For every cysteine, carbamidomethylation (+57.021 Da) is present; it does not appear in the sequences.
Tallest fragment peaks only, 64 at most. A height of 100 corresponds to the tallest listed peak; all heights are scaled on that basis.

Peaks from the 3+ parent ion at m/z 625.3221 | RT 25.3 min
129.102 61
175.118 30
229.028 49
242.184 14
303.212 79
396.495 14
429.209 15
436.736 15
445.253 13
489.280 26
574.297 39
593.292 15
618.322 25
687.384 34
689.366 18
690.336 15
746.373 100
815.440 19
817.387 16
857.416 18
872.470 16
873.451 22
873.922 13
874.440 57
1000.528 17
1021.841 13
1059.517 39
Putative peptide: KLTACLQGQQGAEADKR
P(correct): 99%
PTMs: only the fixed ones
Molecular formula: C76H132N26O27S
Calculated monoisotopic mass: 1872.9476 Da
Error: -1.7 ppm
Share of listed intensity explained: 74%
Backbone bonds with an ion: 13 of 16
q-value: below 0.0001
Species: Homo sapiens
Precursor neutral mass: 1872.944 Da
Stretches of unproven order: T3-C5, A14-D15
Annotated peaks:
129.102 61 ?
175.118 30 y1
229.028 49 ?
242.184 14 b2
303.212 79 y2
396.495 14 ?
429.209 15 y8-NH3++
436.736 15 b8++
445.253 13 ?
489.280 26 y4
574.297 39 b5
593.292 15 ?
618.322 25 y5
687.384 34 b6
689.366 18 y6
690.336 15 ?
746.373 100 y7
815.440 19 b7
817.387 16 ?
857.416 18 y8-NH3
872.470 16 b8
873.451 22 y16++
873.922 13 ?
874.440 57 y8
1000.528 17 b9
1021.841 13 ?
1059.517 39 y10

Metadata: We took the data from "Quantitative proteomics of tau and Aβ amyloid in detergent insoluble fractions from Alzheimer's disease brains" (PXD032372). In terms of species, the sample is from Homo sapiens. Sample details: material: frontal cortex; clinical group: Alzheimer's disease. Protease for the digest: trypsin. The fragmentation method was HCD, and the measurements were made on Orbitrap Eclipse.